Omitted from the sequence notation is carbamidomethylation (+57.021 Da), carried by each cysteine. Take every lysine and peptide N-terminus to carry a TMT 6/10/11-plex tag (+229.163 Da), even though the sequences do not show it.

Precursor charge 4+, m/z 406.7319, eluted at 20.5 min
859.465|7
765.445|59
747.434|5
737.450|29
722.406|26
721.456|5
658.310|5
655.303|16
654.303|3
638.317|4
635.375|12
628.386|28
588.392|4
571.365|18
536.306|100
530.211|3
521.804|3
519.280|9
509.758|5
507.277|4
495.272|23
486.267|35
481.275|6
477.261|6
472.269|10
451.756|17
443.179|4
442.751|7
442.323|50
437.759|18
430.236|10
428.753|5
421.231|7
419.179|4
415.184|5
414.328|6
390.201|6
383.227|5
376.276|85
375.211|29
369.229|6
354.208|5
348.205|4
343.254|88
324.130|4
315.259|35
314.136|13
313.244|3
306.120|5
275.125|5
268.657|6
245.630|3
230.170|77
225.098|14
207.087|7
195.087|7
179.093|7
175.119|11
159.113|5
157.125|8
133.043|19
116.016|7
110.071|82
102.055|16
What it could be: {"IVEGHHSVCK": "99%"}
Modified residues: only the fixed ones
Elemental formula: C65[13C]8H120N18[15N]2O19S
Precursor mass error: +1.0 ppm
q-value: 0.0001
From protein: Fibrinogen alpha chain (FGA, A0ABI7Z0H7)
Protein's organism: Felis catus
Measured neutral mass: 1622.898 Da
Residues whose order the peaks leave open: none
Fragment annotation:
mz,ion
102.055,Imm-E
110.071,Imm-H
133.043,Imm-C(cam)
195.087,int(GH)
207.087,int(HS-H2O)
225.098,int(HS)
230.170,whole tag
268.657,y2^2+
275.125,int(HH)
306.120,int(EGH-H2O)
315.259,a1
324.130,int(EGH)
343.254,b1
376.276,y1
383.227,b5^2+
414.328,a2
419.179,int(GHHS)
421.231,y5-H2O^2+
430.236,y5^2+
442.323,b2
442.751,b6-H2O^2+
451.756,b6^2+
486.267,b7-H2O^2+
495.272,b7^2+
519.280,y2-NH3
536.306,y2
571.365,b3
628.386,b4
635.375,y3
722.406,y4
737.450,a5
747.434,b5-H2O
765.445,b5
859.465,y5

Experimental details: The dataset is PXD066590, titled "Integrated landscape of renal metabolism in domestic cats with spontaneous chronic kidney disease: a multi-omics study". Sample organism: Felis catus. Recorded for this sample: material: kidney medulla. The digesting enzyme was trypsin. The data come from Orbitrap Fusion Lumos.